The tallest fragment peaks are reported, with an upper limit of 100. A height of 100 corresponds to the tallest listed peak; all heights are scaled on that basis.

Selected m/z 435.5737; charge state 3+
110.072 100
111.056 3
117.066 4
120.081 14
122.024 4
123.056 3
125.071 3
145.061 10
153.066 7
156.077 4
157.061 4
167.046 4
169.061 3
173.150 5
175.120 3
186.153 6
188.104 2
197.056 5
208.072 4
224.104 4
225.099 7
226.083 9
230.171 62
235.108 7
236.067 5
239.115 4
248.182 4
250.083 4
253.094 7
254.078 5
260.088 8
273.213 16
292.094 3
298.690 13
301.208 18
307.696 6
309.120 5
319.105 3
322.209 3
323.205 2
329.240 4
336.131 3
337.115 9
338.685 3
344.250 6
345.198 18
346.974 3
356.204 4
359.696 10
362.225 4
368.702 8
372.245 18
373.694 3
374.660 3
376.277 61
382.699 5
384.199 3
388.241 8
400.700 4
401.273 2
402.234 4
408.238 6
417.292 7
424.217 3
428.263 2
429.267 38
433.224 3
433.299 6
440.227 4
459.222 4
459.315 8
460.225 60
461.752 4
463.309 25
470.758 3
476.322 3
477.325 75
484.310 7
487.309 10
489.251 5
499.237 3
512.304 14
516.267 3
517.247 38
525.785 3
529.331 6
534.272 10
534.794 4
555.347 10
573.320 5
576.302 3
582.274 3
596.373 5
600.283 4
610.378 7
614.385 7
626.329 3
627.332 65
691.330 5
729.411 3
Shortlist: {"[+229.1629]-AAGM[+15.9949]N[+0.9840]HTK[+229.1629]": "99%"}
Chemical formula: C49[13C]8H95N13[15N]2O17S
Calculated mass: 1303.6960 Da
Error: +2.5 ppm
Explained intensity: 51%
Cleavages seen: 7 of 7
Source protein: Protein sel-1 homolog 1 (Sel1l, Q9Z2G6)
Residues: 209-216
Measured neutral mass: 1303.699 Da
Stretches of unproven order: none
Fragment matches:
110.072: H immonium
230.171: tag ion
273.213: a1
298.690: y3-H2O^2
301.208: b1
307.696: y3^2
344.250: a2
356.204: y4-H2O^2
372.245: b2
376.277: y1
401.273: a3
429.267: b3
459.315: y2-H2O
477.325: y2
512.304: b4-CH4SO
576.302: b4
596.373: y3-H2O
614.385: y3
627.332: b5-CH4SO
691.330: b5
729.411: y4

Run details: Organism of origin: Mus musculus. Recorded for this sample: strain: C57BL/6J; material: pancreatic islets.